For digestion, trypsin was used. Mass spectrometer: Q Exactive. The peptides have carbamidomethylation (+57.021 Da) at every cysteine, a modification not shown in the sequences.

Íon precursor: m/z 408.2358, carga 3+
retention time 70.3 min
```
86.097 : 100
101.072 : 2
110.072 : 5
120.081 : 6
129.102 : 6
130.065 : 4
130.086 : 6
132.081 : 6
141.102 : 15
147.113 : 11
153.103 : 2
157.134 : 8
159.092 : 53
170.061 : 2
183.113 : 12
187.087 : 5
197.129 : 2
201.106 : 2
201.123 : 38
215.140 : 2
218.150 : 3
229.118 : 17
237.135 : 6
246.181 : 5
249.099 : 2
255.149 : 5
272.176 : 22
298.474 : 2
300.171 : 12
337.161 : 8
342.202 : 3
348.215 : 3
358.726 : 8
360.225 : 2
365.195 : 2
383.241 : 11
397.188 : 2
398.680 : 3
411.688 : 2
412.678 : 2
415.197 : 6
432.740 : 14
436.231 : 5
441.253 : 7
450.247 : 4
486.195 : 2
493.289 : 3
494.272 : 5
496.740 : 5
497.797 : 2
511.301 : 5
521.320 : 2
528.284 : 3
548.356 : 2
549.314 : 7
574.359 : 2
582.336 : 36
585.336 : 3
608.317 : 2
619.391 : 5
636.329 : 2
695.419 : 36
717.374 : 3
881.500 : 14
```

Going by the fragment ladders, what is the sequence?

With m/z 408.2358 and charge 3+, the precursor has a neutral mass of 1221.686 Da.

The y-ion series, read from the C-terminus, with a start of 19.018 (water plus a proton):
y1 147.113: +128.095 = K
y2 246.181: +99.068 = V
y3 383.241: +137.060 = H
y4 511.301: +128.060 = Q
y5 582.336: +71.035 = A
y6 695.419: +113.083 = L/I
y7 881.500: +186.081 = W
What remains between the final y ion and the whole peptide (MH+)? 341.19 = a stretch that the mass alone does not identify

b series | from N-terminus | start H+ (1.007):
b2 229.118: +228.111 = a gap consistent with D + L/I, or E + V, or M + P
b3 342.202: +113.084 = L/I
b4 528.284: +186.082 = W

What the steps support is <228.111>LWLAQHVK; they leave the rest open. Each L may be isoleucine.

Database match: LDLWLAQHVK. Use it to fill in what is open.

228.111 = LD (calculated 228.111)
Its calculated mass is 1221.687 Da, and the precursor gives 1221.686.

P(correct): 99%
Assignments:
86.097  immonium L/I
159.092  immonium W
201.123  a2
695.419  y6
582.336  y5
272.176  int LW-CO
229.118  b2
881.500  y7
432.740  y7-NH3 2+
300.171  int LW
383.241  y3
147.113  y1
337.161  int AQH
441.253  y7 2+
129.102  y1-H2O
130.086  y1-NH3
415.197  int DLW
237.135  int HV
436.231  int AQHV
110.072  immonium H
511.301  y4
494.272  y4-NH3
246.181  y2
450.247  int LAQH
348.215  y6 2+
493.289  y4-H2O
342.202  b3
528.284  b4
497.797  y8 2+
365.195  int QHV
101.072  immonium Q